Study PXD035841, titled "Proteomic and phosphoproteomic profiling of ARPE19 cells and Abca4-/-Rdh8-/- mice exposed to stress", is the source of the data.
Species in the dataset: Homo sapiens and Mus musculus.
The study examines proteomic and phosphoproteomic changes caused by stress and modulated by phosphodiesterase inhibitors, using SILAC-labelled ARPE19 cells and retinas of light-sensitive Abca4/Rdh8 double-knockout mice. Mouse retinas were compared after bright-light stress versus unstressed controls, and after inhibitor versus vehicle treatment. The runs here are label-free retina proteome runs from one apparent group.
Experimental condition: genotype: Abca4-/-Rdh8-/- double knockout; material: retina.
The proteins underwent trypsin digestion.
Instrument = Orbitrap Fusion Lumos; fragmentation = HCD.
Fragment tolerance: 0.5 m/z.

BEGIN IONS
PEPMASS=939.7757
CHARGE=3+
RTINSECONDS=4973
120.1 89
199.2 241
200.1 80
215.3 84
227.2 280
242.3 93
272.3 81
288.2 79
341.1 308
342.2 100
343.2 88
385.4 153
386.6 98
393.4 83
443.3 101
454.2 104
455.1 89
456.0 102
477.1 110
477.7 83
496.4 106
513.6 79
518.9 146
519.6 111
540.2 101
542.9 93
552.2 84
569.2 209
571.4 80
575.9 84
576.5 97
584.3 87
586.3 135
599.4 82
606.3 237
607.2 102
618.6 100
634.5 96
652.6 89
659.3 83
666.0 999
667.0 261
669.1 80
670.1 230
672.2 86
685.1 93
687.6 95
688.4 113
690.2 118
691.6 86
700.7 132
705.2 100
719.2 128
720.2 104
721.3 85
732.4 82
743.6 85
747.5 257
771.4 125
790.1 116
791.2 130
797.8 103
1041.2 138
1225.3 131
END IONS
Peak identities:
* 477.1 = y4
* 606.3 = y5 +E
* 790.1 = y7 +AI
* 227.2 = b2 +IL
* 569.2 = b5 +LDN
* 732.4 = b6 +Y
* 552.2 = b5-NH3
* 719.2 = y6 or y13^2
* 120.1 = imm F
* 607.2 = y5 13C
Likeliest peptide: ILLDNYC[+57.0215]FPENLMGM[+15.9949]QAAIEQAMK at M+1
Confidence: 75%
Could also be: ILLDNYC[+57.0215]FPEN[+0.9840]LMGM[+15.9949]QAAIEQAMK (confidence 5%)
Neutral mass: 2816.305 Da (M+1 peak)